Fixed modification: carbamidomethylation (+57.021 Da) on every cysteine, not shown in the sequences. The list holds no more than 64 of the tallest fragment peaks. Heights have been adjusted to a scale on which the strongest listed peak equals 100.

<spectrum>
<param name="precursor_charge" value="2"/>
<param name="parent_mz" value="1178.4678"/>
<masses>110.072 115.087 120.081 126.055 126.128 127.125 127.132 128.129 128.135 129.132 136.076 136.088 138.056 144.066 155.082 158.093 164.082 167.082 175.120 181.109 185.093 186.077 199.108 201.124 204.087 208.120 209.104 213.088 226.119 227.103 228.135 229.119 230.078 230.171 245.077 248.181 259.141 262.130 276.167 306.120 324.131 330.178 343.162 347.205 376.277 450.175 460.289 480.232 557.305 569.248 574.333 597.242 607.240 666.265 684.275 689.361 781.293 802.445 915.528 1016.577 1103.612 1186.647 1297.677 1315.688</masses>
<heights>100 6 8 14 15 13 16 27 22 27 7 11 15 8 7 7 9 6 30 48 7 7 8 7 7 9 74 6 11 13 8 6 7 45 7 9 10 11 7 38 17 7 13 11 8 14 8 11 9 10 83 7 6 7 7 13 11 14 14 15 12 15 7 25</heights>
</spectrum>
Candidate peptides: {"HADGS(ph)FS(ph)DEM(ox)STILDNLATR": 0.70, "HADGSFS(ph)DEM(ox)S(ph)TILDNLATR": 0.15, "HADGS(ph)FSDEM(ox)S(ph)TILDNLATR": 0.15}
Too few site-determining ions to place the modification firmly.
Protein's organism: Mus musculus
Fragment matches (first sequence): 175.12 y1+ +R; 276.17 y2+ +T; 347.21 y3+ +A; 460.29 y4+ +L; 574.33 y5+ +N; 689.36 y6+ +D; 802.45 y7+ +L; 915.53 y8+ +I; 1016.58 y9+ +T; 1103.61 y10+ +S; 209.10 b2+ +HA; 324.13 b3+ +D; 158.09 y1-NH3+; 259.14 y2-NH3+; 330.18 y3-NH3+; 557.31 y5-NH3+; 1186.65 y11-CH4SO+; 1315.69 y12-CH4SO+; 306.12 b3-H2O+; 450.18 b5-H3PO4+; 597.24 b6-H3PO4+; 181.11 a2+; 201.12 int. LD-CO; 228.14 int. NL; 229.12 int. LD; 230.08 int. DN; 245.08 int. DE; 343.16 int. LDN; 110.07 imm. H; 120.08 imm. F

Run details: Sample source (organism): Mus musculus.